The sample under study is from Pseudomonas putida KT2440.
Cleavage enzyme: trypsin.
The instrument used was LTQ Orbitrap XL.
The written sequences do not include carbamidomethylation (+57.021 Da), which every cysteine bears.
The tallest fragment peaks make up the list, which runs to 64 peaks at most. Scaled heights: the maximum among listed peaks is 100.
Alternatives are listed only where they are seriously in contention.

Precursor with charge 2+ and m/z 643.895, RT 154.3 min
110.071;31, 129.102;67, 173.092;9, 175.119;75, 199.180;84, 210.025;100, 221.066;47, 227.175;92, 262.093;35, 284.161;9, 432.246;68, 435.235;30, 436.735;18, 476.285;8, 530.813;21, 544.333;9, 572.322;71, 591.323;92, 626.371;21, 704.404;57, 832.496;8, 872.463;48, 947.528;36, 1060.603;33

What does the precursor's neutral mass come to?
Mass (neutral) 1285.775 Da, computed as (m/z − 1.00728) × 2.

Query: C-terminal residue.
Arginine (R)

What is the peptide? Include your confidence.
LLLDKLGVPYR
Confidence: 0.99

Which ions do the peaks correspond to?
175.12 y1 | 199.18 a2 | 227.18 b2 | 435.24 y3 | 530.81 y9++ | 591.32 y5 | 704.40 y6 | 832.50 y7 | 947.53 y8 | 1060.60 y9

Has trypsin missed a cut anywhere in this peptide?
Uncut after K5; total 1.